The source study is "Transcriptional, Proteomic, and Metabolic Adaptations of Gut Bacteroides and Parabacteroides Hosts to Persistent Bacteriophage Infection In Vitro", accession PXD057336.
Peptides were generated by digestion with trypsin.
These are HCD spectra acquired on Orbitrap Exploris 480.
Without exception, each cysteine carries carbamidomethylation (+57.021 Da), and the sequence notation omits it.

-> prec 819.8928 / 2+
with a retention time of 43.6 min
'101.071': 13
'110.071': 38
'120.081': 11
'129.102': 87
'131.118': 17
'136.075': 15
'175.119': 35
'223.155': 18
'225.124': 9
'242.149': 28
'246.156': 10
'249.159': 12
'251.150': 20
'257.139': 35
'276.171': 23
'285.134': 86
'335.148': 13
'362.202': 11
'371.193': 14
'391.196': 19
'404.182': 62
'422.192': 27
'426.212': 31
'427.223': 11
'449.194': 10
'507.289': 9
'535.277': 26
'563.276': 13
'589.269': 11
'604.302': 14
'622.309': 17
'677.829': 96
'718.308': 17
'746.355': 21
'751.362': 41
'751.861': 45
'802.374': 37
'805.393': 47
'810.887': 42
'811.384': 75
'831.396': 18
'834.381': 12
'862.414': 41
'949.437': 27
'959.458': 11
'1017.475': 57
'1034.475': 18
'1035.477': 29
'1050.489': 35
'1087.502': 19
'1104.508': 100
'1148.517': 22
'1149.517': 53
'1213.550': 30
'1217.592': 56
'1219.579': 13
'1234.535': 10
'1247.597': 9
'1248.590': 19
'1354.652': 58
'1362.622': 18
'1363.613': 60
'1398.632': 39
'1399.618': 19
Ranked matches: {"HFHISPDKVENCR": "very strong, 99%"}
Modified residues: only the fixed ones
Precursor error: -1.3 ppm
Cleavages seen: 9 of 12
Labelled peaks: immonium H 110.071 | immonium F 120.081 | y1 175.119 | int. HI-CO 223.155 | int. HI 251.150 | a2 257.139 | b2 285.134 | y2 335.148 | b3-H2O 404.182 | b3 422.192 | y3 449.194 | b4 535.277 | b5-H2O 604.302 | b5 622.309 | y11^2+ 677.829 | y12^2+ 751.362 | y12^2+ M+1 751.861 | y6 805.393 | precursor-H2O^2+ 810.887 | precursor-NH3^2+ 811.384 | b7 834.381 | y8 1017.475 | y9 1104.508 | y10 1217.592 | y11 1354.652
Probably co-isolated: LYQM[Oxidation]QQLENNDAR/2 at m/z 819.89, with y2 246.156 | y5 589.269 | y6 718.308 | y7 831.396 | y8 959.458 | b8 1050.489